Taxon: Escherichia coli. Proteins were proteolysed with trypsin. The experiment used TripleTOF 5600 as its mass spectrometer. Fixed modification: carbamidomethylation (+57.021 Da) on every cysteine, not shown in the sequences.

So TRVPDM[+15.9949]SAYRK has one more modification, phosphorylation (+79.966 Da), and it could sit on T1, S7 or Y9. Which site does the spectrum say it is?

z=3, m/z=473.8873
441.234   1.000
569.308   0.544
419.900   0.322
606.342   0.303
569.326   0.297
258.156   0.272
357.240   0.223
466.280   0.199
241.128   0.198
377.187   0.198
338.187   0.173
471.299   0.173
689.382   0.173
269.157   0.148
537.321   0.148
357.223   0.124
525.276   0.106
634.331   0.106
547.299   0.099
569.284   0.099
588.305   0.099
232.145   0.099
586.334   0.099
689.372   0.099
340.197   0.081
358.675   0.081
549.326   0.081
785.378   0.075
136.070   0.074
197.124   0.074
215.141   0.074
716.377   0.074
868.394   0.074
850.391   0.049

S7, not Y9, is consistent with y4^2+ at 269.157, y3 at 466.280 and y4 at 537.321. Putting the modification on S7 matches b2 at 258.156, b3 at 357.223 and b5 at 569.308; putting it on T1 does not. S7 carries the modification: TRVPDM[+15.9949]S[+79.9663]AYRK.

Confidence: very strong, 99%
Peak identities: y3 (466.280), y4 (537.321), y4^2+ (269.157), b2 (258.156), b3 (357.223), b5 (569.308), b6^2+ (358.675), y5-H3PO4 (606.342), y6-H3PO4^2+ (377.187), y7-H3PO4 (868.394), b2-NH3 (241.128), b3-NH3 (340.197), b7-H3PO4 (785.378), parent-H3PO4^3+ (441.234)